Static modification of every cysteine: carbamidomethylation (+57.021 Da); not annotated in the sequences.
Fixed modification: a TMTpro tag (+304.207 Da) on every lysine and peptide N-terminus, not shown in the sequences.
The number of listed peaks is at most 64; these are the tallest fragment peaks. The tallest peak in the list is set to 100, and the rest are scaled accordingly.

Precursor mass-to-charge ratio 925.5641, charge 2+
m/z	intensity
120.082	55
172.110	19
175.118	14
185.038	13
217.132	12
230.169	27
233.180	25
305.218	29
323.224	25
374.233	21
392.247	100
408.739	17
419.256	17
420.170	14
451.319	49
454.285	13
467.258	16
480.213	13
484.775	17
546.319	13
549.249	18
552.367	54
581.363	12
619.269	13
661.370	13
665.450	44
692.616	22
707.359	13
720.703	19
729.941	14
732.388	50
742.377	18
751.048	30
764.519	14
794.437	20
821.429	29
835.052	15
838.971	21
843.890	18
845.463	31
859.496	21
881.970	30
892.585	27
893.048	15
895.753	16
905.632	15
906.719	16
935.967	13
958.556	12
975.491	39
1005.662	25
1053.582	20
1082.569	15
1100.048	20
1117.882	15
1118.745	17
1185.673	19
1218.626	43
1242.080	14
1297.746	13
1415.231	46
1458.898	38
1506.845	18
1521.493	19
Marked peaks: 451.319 -> y1 | 552.367 -> y2 | 665.450 -> y3 | 764.519 -> y4 | 892.585 -> y5 | 1005.662 -> y6 | 1118.745 -> y7 | 1458.898 -> y11 | 729.941 -> y11++ | 392.247 -> b1 | 546.319 -> b3 | 732.388 -> b5 | 845.463 -> b6 | 958.556 -> b7 | 1185.673 -> b9
Peptide call: SPGADLLQVLTK (confidence 99%)
Chemical formula: C71[13C]14H146N16[15N]4O24 | Calculated monoisotopic mass: 1849.1170 Da | Matched intensity: 34% | Backbone bonds with an ion: 9 of 11 | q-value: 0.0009 | Protein's organism: Homo sapiens | Residues whose order the peaks leave open: P2-G3, A4-D5

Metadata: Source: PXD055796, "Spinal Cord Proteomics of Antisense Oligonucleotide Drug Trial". The analysed material came from Homo sapiens. The sample: run type: fraction series; material: spinal cord tissue; extract: high-pH reversed-phase peptide fraction; fraction: 25. Peptides were generated by digestion with trypsin. The fragmentation method was HCD, and the measurements were made on Orbitrap Astral.